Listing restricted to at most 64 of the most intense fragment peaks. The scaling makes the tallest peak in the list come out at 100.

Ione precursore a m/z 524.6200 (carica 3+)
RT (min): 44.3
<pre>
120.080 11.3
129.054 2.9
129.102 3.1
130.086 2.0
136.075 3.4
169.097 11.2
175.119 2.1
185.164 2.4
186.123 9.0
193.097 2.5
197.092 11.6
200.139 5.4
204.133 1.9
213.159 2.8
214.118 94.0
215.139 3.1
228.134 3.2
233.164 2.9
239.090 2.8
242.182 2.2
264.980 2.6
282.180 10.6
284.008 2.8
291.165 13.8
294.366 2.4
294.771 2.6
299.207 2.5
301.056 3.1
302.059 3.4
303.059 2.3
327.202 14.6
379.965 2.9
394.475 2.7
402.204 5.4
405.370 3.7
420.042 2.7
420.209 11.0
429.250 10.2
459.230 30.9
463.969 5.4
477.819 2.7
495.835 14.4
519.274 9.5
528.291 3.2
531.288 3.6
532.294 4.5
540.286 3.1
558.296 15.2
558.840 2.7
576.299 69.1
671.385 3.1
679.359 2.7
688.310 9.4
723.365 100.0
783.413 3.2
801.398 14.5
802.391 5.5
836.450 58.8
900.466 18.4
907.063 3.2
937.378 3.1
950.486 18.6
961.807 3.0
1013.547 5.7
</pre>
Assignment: THVGKVNIFGVESGK (high)
Molecular formula: C70H114N20O21; Monoisotopic mass: 1570.8467 Da; Stretches of unproven order: T1-V6, G14-K15
Matched peaks: 120.080 = Imm-F; 129.102 = y1-H2O; 130.086 = y1-NH3; 186.123 = y2-H2O; 200.139 = internal NI-CO; 204.133 = y2; 214.118 = internal VN; 228.134 = internal NI; 291.165 = y3; 327.202 = internal VNI; 420.209 = y4; 519.274 = y5; 576.299 = y6; 723.365 = y7; 836.450 = y8; 950.486 = y9

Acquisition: organism=Homo sapiens. Fragmentation | HCD.